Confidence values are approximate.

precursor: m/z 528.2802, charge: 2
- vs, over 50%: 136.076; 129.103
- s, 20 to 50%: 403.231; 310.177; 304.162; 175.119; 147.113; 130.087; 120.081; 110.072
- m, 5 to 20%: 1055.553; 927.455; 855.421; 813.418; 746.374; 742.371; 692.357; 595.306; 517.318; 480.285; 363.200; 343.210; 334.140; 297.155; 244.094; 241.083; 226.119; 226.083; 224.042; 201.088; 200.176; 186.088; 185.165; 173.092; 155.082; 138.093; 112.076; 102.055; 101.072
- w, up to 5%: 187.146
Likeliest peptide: KNAFDAVYK (prob. 99%)
Elemental formula: C49H74N12O14
Bonds covered: 7 of 8
Precursor neutral mass: 1054.546 Da
Stretches of unproven order: A6-V7
Marked peaks: imm(F) (120.081), y1-H2O (129.103), y1-NH3 (130.087), imm(Y) (136.076), y1 (147.113), NA internal (186.088), b2-NH3 (226.119), b3-NH3 (297.155), y2 (310.177), AFD internal (334.140), y4 (480.285), y5 (595.306), y6 (742.371), b7 (746.374), y7 (813.418), y8 (927.455), prec (1055.553)

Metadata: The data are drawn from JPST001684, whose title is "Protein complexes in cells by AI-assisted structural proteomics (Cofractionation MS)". Organism of origin: Bacillus subtilis subsp. subtilis str. 168. The sample: strain: 168. Digestion enzyme: trypsin. Instrument = Q Exactive.